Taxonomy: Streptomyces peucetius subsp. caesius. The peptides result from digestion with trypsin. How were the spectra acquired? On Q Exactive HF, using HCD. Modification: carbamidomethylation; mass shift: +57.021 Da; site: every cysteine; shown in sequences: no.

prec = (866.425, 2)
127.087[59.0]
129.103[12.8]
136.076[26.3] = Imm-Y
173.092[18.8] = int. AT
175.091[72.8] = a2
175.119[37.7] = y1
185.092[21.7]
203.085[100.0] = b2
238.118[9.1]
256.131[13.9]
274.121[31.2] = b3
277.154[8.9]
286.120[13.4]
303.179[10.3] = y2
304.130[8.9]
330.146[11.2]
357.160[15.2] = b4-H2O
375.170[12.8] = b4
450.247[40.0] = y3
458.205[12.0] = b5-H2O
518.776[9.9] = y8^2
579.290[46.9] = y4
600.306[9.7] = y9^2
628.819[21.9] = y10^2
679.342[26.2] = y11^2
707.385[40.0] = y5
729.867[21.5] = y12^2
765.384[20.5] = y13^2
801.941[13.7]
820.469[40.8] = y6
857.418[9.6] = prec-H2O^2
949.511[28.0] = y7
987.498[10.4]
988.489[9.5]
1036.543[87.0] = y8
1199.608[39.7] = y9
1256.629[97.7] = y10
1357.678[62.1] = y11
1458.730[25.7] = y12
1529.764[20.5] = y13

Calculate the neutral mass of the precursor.
1730.835 Da, the result of (m/z minus 1.00728) times 2.

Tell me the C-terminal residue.
It is arginine (R).

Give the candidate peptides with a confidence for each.
AMATTGYSELKEFQR, probability 99%